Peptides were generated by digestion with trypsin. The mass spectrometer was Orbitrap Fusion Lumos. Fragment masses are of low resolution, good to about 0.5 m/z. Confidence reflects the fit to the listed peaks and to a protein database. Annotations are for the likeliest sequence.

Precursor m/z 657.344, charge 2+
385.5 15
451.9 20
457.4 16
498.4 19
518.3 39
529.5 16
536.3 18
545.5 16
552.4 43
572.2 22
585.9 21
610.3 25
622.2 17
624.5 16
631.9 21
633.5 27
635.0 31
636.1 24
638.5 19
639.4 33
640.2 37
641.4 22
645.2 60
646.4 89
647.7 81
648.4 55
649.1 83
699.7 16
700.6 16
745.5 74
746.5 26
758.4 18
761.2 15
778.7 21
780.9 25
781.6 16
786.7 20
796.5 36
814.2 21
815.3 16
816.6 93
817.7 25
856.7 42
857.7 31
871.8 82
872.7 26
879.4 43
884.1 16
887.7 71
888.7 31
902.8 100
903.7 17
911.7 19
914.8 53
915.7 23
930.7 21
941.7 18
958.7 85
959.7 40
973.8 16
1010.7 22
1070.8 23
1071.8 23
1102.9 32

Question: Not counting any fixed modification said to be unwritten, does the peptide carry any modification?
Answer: No.

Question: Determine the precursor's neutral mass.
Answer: In daltons, 1312.673, from (m/z − 1.00728) × 2.

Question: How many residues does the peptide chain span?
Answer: It has 13 residues.

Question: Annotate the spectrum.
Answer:
ion	m/z
y4	518.3
y5 +Q	646.4
y6 +V	745.5
y7 +A	816.6
y8 +A	887.7
y9 +A	958.7
b6	498.4
b9 +AVQ	796.5
b10 +D	911.7
b11 +V	1010.7
precursor-18^2+	648.4
y6 isotope	746.5
y7 isotope	817.7
y8 isotope	888.7
y9 isotope	959.7

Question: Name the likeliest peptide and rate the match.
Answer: GNAIAAAVQDVER, probability 0.99